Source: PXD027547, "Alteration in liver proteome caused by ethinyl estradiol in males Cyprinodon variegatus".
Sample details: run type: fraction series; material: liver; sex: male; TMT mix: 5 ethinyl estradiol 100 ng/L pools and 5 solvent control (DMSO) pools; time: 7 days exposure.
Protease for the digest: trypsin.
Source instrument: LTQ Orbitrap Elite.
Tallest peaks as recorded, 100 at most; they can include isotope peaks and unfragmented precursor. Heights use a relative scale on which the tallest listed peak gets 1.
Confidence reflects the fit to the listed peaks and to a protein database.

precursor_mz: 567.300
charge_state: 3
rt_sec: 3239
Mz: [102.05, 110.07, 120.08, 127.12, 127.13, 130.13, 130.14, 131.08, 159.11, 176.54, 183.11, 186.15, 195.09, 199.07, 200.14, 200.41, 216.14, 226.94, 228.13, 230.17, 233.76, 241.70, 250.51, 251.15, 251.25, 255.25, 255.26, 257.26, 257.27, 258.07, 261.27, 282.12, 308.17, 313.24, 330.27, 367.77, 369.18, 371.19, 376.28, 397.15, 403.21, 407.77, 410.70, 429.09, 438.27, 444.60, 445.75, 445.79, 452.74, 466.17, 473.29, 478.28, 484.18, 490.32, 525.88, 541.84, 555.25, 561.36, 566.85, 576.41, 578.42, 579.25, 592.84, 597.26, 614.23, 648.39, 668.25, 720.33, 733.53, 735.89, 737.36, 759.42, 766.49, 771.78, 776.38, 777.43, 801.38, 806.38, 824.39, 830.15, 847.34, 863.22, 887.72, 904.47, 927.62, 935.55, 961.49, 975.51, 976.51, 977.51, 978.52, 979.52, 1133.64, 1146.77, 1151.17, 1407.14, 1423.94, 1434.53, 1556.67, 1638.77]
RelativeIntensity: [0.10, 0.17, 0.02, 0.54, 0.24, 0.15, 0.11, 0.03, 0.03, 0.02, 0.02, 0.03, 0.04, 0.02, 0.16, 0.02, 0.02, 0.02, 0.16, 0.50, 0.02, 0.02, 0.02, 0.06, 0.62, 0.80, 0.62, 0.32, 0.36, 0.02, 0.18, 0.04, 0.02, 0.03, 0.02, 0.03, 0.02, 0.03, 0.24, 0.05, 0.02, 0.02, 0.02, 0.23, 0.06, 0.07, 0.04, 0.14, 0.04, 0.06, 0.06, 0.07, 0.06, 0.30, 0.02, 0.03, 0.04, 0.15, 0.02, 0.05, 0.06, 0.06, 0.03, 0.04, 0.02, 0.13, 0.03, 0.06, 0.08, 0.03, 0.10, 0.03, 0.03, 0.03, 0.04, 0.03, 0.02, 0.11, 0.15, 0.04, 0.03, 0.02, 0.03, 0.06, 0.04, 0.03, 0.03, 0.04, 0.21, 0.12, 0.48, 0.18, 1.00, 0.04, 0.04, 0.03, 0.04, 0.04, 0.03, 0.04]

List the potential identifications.
  NIIHGSDSVESANK[TMT6plex] (prob. 99%)

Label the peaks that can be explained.
- 376.28: y1
- 490.32: y2
- 561.36: y3
- 648.39: y4
- 777.43: y5
- 228.13: b2
- 478.28: b4
- 737.36: b7
- 369.18: b7^2+
- 824.39: b8
- 473.29: y2-NH3
- 759.42: y5-H2O
- 720.33: b7-NH3
- 806.38: b8-H2O
- 200.14: a2
- 102.05: imm(E)
- 110.07: imm(H)
- 230.17: whole tag
- 127.12: tag reporter
- 127.13: tag reporter
- 130.13: tag reporter
- 130.14: tag reporter

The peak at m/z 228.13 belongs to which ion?
m/z 228.13 is due to b2, that is, the first 2 residues (NI), charge 1+.